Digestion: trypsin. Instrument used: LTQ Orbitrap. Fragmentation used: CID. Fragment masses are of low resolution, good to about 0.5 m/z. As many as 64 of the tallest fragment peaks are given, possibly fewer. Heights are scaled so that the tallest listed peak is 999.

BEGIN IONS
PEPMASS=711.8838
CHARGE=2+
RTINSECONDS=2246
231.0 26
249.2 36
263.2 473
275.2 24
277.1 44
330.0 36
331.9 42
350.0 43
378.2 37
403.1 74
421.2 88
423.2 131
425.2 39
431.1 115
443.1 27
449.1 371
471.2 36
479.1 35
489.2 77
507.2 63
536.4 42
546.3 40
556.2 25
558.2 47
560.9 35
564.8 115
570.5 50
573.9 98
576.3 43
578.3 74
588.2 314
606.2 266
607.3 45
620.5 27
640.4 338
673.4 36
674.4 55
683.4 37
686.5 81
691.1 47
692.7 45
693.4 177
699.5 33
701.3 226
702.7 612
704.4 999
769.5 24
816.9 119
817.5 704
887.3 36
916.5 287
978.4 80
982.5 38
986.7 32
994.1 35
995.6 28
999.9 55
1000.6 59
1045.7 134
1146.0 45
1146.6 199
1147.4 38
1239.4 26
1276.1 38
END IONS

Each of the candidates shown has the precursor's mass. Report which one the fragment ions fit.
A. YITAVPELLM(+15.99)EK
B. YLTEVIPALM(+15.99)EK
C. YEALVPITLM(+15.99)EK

Answer: B
Match counts for b and y ions: 11 for A, 15 for B and 7 for C.

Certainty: confident, 99%
Explained peaks:
ion	m/z
y3+ +M(+15.99)EK	423.2
y4+ +L	536.4
y6+ +PA	704.4
y7+ +I	817.5
y8+ +V	916.5
y9+ +E	1045.7
y10+ +T	1146.6
y10++	573.9
b2+ +YL	277.1
b3+ +T	378.2
b4+ +E	507.2
b5+ +V	606.2
b8+ +IPA	887.3
b9+ +L	1000.6
y6-H2O+	686.5
y10-H2O++	564.8
b4-H2O+	489.2
b5-H2O+	588.2
b6-H2O+	701.3
b9-H2O+	982.5
a2+	249.2
a5+	578.3
prec-H2O++	702.7